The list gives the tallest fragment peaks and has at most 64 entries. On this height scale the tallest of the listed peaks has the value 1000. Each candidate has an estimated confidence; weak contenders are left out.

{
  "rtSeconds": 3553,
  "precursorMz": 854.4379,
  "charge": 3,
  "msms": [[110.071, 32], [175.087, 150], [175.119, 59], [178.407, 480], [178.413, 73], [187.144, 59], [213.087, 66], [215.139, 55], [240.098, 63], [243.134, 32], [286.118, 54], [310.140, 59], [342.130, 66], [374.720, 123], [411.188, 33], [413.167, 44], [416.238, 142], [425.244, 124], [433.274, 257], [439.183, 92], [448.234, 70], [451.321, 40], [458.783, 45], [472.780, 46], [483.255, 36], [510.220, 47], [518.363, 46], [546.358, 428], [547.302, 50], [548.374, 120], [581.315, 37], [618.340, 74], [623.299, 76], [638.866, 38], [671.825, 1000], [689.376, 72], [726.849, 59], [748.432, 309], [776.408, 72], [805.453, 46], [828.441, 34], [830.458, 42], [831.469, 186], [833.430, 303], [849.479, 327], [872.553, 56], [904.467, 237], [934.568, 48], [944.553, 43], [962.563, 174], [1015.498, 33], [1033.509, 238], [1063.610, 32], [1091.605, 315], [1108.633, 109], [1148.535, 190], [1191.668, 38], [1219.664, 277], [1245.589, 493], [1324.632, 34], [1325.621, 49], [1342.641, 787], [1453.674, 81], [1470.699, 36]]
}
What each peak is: y(1) +R = 175.119 | y(3) +C(+57.02)L = 448.234 | y(4) +V = 547.302 | y(5) +A = 618.340 | y(6) +A = 689.376 | y(7) +S = 776.408 | y(8) +G = 833.430 | y(9) +A = 904.467 | y(10) +E = 1033.509 | y(11) +D = 1148.535 | y(12) +P = 1245.589 | y(12)^2+ = 623.299 | y(13) +P = 1342.641 | y(13)^2+ = 671.825 | y(14) +Q = 1470.699 | b(1) +(+304.21)-Q = 433.274 | b(2) +I = 546.358 | b(3) +W(+15.99) = 748.432 | b(4) +T = 849.479 | b(5) +L = 962.563 | b(6) +E = 1091.605 | b(7) +Q = 1219.664 | y(10)-18 = 1015.498 | y(13)-18 = 1324.632 | y(13)-17 = 1325.621 | y(14)-17 = 1453.674 | y(14)-18^2+ = 726.849 | b(4)-18 = 831.469 | b(5)-18 = 944.553 | a(2) = 518.363 | a(5) = 934.568 | a(6) = 1063.610 | a(7) = 1191.668 | internal TL-28 = 187.144 | internal PD = 213.087 | internal TL = 215.139 | internal LE = 243.134 | internal PPD = 310.140 | internal PDE = 342.130 | internal PDEA = 413.167 | internal PPDE = 439.183 | internal PPDEA = 510.220
Top candidate: (+304.21)-QIW(+15.99)TLEQPPDEAGSAAVC(+57.02)LR
ID confidence: 90%
Calculated monoisotopic mass: 2560.2916 Da | Precursor error: +0.1 ppm | Bond coverage: 18 of 19 | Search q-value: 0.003 | Order not shown by the fragments: C18-L19

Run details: The sample was sourced from Homo sapiens. Sample details: strain: HCT116; material: cell lysate; extract: soluble fraction after 48-58 °C heat gradient; multiplexed treatments: water control, O-acetyl-ADP-ribose, ADP-ribose, nicotinamide, NAD, AMP (1 mM each). The digest was prepared with trypsin. Data were collected with HCD fragmentation on Orbitrap Fusion Lumos.